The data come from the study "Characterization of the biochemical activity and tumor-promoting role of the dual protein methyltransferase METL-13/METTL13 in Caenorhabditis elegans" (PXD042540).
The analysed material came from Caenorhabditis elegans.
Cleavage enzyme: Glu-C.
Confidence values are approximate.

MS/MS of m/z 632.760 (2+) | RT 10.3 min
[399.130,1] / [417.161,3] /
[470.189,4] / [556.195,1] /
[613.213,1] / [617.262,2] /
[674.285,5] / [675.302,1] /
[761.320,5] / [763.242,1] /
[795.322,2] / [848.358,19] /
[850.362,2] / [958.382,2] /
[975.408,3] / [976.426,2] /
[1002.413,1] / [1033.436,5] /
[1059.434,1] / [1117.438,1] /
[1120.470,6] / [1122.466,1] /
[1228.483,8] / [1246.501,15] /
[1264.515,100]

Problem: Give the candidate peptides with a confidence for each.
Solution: SGSGQSSGFGQHE
Probability correct: 99%

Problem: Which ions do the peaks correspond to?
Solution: {"617.262": "y5+", "674.285": "y6+", "761.320": "y7+", "848.358": "y8+", "976.426": "y9+", "1033.436": "y10+", "1120.470": "y11+", "795.322": "b9+", "1264.515": "p+"}

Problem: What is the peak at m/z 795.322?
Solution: Peak m/z 795.322 -> b9+: the first 9 residues (SGSGQSSGF), charge 1+.

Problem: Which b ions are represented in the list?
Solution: b9.

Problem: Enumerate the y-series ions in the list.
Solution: y5, y6, y7, y8, y9, y10 and y11.

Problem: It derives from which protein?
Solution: Filaggrin-2 (FLG2, Q5D862, Homo sapiens), residues 598 to 610.